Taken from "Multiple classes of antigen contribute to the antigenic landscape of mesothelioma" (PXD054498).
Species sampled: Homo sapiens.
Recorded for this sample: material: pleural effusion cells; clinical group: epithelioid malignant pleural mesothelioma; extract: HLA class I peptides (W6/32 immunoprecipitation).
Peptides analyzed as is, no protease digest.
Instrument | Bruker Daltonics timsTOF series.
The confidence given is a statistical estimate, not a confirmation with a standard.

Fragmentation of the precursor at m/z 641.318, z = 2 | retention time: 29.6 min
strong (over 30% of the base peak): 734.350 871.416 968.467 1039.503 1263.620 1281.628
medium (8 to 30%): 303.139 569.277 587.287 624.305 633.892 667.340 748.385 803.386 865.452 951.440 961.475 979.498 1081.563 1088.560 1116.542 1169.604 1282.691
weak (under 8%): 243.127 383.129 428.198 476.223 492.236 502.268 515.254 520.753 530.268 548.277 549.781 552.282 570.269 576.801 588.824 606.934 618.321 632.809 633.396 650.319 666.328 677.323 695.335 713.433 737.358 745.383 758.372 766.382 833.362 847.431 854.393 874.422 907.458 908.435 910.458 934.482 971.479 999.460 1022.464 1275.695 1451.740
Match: EIAPHFAVNHF [99%]
Molecular formula: C61H84N16O15 | Monoisotopic mass: 1280.6302 Da | Bonds covered: 10 of 10 | Organism: Homo sapiens
Peaks accounted for: y2 at 303.139, y5 at 587.287, y6 at 734.350, y7 at 871.416, y8 at 968.467, y9 at 1039.503, y10 2+ at 576.801, b2 at 243.127, b5 at 548.277, b6 at 695.335, b7 at 766.382, b8 at 865.452, b9 at 979.498, b10 at 1116.542, y5-NH3 at 570.269, y7-NH3 at 854.393, y8-NH3 at 951.440, y8-NH3 2+ at 476.223, y9-NH3 at 1022.464, b5-H2O at 530.268, b6-H2O at 677.323, b7-H2O at 748.385, b8-H2O at 847.431, b9-H2O at 961.475, b10-H2O 2+ at 549.781, a6 at 667.340, a10 at 1088.560, precursor-NH3 2+ at 632.809, precursor at 1281.628, internal PHFAV at 552.282, internal PHFAVN at 666.328